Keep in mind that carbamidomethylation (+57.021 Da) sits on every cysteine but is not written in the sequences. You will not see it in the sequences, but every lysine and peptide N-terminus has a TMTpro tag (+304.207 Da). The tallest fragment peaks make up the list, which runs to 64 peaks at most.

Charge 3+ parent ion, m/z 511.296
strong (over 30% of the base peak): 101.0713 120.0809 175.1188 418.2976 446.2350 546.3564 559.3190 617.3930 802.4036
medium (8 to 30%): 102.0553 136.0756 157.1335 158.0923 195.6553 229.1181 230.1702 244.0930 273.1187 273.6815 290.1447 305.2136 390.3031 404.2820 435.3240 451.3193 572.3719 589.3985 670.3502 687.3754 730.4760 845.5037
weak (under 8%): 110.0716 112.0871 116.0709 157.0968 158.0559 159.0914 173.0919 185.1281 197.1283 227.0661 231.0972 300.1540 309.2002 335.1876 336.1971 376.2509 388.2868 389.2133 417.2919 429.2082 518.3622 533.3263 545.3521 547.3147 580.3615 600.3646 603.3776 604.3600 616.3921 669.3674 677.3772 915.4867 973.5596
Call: IQALDQLGVDR [99%]
PTMs: only the fixed ones
Matched intensity: 74%
Bonds covered: 10 of 10
Residues whose order the peaks leave open: none
Assignments: b3 = 617.3930, b2 = 546.3564, y4 = 446.2350, b1 = 418.2976, y1 = 175.1188, y5 = 559.3190, y7 = 802.4036, Imm-Q = 101.0713, intact tag = 305.2136, y6 = 687.3754, y6-NH3 = 670.3502, a1 = 390.3031, y2-NH3 = 273.1187, internal DQ = 244.0930, a3 = 589.3985, b5 = 845.5037, b4 = 730.4760, y2 = 290.1447, internal LD = 229.1181, internal AL-CO = 157.1335, y1-NH3 = 158.0923, y4-NH3 = 429.2082, b3-NH3 = 600.3646, y3 = 389.2133, Imm-R-NH3 = 112.0871, y8 = 915.4867, internal AL = 185.1281, y6-H2O++ = 335.1876, a2 = 518.3622, internal GV = 157.0968, y6-H2O = 669.3674, internal ALD = 300.1540, b6 = 973.5596

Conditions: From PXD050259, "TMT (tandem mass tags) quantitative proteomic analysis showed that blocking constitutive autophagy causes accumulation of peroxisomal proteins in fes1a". Biological source: Arabidopsis thaliana. Experimental condition: material: seedlings; medium: MS solid medium. The proteins underwent trypsin digestion. The mass spectrometer used was Q Exactive HF, with HCD as the fragmentation method.